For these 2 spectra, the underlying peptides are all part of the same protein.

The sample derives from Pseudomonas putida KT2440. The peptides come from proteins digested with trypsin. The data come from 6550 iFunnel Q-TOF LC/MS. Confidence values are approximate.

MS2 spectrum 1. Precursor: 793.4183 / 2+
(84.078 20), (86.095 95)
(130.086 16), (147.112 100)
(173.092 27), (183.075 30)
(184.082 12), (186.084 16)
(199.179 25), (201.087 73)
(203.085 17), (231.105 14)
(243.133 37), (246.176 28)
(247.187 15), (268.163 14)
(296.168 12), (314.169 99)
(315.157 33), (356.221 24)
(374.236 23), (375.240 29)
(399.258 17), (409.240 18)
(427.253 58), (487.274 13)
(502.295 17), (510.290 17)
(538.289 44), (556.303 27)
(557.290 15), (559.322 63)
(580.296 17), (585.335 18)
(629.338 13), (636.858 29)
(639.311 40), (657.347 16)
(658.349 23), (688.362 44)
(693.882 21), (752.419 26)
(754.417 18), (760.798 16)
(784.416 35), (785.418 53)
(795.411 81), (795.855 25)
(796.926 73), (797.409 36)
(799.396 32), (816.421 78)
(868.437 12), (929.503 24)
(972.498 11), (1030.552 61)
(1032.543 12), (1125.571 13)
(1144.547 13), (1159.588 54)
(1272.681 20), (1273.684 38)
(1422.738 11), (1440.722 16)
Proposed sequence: EALLETLQEGQQVK [confident, 99%]
Matched peaks:
- y1, 147.112
- y3, 374.236
- y4, 502.295
- y5, 559.322
- y6, 688.362
- y7, 816.421
- y8, 929.503
- y9, 1030.552
- y10, 1159.588
- y10²⁺, 580.296
- y11, 1272.681
- b2, 201.087
- b3, 314.169
- b4, 427.253
- b5, 556.303
- b6, 657.347
- y1-NH3, 130.086
- y7-NH3, 799.396
- b2-H2O, 183.075
- b4-H2O, 409.240
- b5-H2O, 538.289
- b7-H2O, 752.419
- b13-NH3, 1422.738
- a2, 173.092
- a4, 399.258
- precursor-H2O²⁺, 784.416
- internal LE, 243.133
- imm. L/I, 86.095

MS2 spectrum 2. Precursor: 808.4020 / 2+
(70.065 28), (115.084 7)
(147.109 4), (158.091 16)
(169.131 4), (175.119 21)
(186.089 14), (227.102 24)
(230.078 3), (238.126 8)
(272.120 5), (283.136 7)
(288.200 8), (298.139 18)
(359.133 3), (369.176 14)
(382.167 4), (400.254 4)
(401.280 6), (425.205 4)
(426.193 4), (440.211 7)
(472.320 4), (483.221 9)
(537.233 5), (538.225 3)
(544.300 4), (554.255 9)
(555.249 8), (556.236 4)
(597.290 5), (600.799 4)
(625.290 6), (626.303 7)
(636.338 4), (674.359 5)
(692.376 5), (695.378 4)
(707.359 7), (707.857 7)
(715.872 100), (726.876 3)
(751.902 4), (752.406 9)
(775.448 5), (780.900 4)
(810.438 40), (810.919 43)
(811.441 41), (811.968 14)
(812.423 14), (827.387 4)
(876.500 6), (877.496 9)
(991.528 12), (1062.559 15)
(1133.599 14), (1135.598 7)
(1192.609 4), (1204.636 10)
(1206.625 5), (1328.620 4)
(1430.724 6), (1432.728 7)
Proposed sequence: NAPEAAADTTMAALLR [confident, 99%]
Matched peaks:
- y1, 175.119
- y2, 288.200
- y3, 401.280
- y4, 472.320
- y7, 775.448
- y8, 876.500
- y9, 991.528
- y10, 1062.559
- y11, 1133.599
- y12, 1204.636
- y14, 1430.724
- y14²⁺, 715.872
- b2, 186.089
- b3, 283.136
- b5, 483.221
- b6, 554.255
- b7, 625.290
- b14, 1328.620
- y14-NH3²⁺, 707.359
- b6-NH3, 537.233
- a2, 158.091
- internal PE, 227.102
- internal APE, 298.139
- internal APEA, 369.176
- internal PEAAA, 440.211
- imm. P, 70.065
- y14-NH3²⁺+i, 707.857

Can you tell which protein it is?
30S ribosomal protein S1 (rpsA, Q88M03).

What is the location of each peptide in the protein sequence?
EALLETLQEGQQVK (201-214), NAPEAAADTTMAALLR (554-569).

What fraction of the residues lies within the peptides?
Coverage = 30/576 residues = 5%.